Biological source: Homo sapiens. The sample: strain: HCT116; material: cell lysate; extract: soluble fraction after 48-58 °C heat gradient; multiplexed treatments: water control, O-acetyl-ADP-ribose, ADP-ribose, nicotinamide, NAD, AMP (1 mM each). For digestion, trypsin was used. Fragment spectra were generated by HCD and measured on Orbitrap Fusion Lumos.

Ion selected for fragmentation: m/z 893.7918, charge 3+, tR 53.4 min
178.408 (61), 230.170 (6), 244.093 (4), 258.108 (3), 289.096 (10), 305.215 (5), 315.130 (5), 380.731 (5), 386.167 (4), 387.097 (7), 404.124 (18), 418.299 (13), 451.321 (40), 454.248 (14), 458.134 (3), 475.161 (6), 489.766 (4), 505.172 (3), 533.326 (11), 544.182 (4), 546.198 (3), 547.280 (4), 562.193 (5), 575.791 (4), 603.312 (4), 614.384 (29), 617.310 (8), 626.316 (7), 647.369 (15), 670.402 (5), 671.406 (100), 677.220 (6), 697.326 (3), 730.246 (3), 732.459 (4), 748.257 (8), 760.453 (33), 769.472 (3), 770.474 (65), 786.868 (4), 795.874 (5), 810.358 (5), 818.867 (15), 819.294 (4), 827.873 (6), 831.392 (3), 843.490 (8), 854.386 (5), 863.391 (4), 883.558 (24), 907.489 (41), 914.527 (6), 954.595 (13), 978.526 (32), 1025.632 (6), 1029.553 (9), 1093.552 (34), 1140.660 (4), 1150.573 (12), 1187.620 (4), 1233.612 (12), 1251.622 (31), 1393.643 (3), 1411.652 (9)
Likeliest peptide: (+304.21)-IDNLM(+15.99)ADGTC(+57.02)QDAAIVGYK(+304.21) 99%
Molecular formula: C102[13C]14H189N25[15N]4O38S2
Precursor mass error: -0.2 ppm
Matched intensity: 74%
Bonds covered: 18 of 18
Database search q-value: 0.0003
Termini: one end was not made by the enzyme
Residues whose order the peaks leave open: none
Peaks accounted for: y1 451.321 | y2 614.384 | y3 671.406 | y4 770.474 | y5 883.558 | y6 954.595 | y7 1025.632 | y8 1140.660 | b1 418.299 | b2 533.326 | b3 647.369 | b4 760.453 | b5 907.489 | b6 978.526 | b7 1093.552 | b8 1150.573 | b9 1251.622 | b10 1411.652 | b5-CH4SO 843.490 | b6-CH4SO 914.527 | b7-CH4SO 1029.553 | b9-CH4SO 1187.620 | b9-H2O 1233.612 | b10-H2O 1393.643 | a4 732.459 | int. QD 244.093 | int. DAA 258.108 | int. C(+57.02)Q 289.096 | int. QDA 315.130 | int. QDAA 386.167 | int. C(+57.02)QD 404.124 | int. C(+57.02)QDA 475.161 | int. TC(+57.02)QD 505.172 | intact tag 305.215